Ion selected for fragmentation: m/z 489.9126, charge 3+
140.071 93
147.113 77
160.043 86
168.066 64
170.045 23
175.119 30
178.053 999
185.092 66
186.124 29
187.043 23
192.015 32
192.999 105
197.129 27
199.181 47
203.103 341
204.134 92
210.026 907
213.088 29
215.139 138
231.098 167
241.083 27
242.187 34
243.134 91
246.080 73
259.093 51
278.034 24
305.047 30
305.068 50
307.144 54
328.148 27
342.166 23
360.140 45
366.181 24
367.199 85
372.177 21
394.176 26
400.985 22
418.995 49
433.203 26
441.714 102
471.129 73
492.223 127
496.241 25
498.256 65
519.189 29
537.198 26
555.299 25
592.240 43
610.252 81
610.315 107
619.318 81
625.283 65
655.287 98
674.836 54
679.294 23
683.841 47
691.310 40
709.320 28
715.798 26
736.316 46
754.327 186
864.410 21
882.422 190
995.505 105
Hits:
1. TEEIIKEEEYGK [very high]
PTMs: none; Chemical formula: C64H102N14O25; Calculated mass: 1466.7141 Da; Precursor mass error: +1.3 ppm; Cleavages seen: 11 of 11; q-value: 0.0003; Source protein: Receptor-type tyrosine-protein phosphatase zeta (Ptprz1, B9EKR1); Location: 424-435; Protein's organism: Mus musculus; Observed mass: 1466.716 Da
Peak annotations: 147.113 -> y1 | 186.124 -> y2-H2O | 203.103 -> a2 | 204.134 -> y2 | 213.088 -> b2-H2O | 231.098 -> b2 | 360.140 -> b3 | 367.199 -> y3 | 372.177 -> int EEI | 433.203 -> y7-NH3^2 | 441.714 -> y7^2 | 496.241 -> y4 | 498.256 -> y8^2 | 610.315 -> y10-H2O^2 | 619.318 -> y10^2 | 625.283 -> y5 | 674.836 -> y11-H2O^2 | 683.841 -> y11^2 | 736.316 -> y6-H2O | 754.327 -> y6 | 864.410 -> y7-H2O | 882.422 -> y7 | 995.505 -> y8

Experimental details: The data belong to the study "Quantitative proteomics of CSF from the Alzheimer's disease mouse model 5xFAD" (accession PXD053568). Sampled organism(s): Mus musculus. Recorded for this sample: material: cerebrospinal fluid. Protein cleavage by trypsin. MS2 spectra: HCD, acquired on Q Exactive HF.